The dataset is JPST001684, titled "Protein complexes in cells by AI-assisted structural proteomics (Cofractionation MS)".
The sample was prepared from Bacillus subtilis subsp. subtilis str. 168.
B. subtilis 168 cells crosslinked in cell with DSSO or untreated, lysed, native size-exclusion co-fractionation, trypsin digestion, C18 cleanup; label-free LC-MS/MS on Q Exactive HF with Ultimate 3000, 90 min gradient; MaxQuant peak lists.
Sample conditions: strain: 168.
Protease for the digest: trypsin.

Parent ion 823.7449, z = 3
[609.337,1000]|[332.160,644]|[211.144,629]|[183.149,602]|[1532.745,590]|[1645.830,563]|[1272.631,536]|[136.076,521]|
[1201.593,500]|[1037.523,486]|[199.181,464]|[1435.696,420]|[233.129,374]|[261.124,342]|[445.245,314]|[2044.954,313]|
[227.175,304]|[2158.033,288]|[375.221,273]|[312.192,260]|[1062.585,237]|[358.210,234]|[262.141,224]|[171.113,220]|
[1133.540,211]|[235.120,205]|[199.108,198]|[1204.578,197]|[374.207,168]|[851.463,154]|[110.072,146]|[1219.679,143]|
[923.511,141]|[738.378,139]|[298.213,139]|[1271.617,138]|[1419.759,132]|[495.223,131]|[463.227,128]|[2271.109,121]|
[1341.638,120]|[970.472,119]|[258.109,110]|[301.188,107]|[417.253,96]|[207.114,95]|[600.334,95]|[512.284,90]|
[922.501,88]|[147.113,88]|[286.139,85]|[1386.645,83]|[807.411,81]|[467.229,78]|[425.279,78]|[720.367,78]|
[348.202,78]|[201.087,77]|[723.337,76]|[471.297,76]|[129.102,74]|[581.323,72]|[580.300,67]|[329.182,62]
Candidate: TPILGLDVW[+3.9949]EHAYYLNYQNR - long shot
Observed mass: 2468.213 Da
Fragment assignments:
* 807.411 = y6
* 970.472 = y7
* 1133.540 = y8
* 1204.578 = y9
* 1341.638 = y10
* 2044.954 = y16
* 2158.033 = y17
* 2271.109 = y18
* 199.108 = b2
* 312.192 = b3
* 425.279 = b4
* 171.113 = a2
* 110.072 = Imm-H
* 136.076 = Imm-Y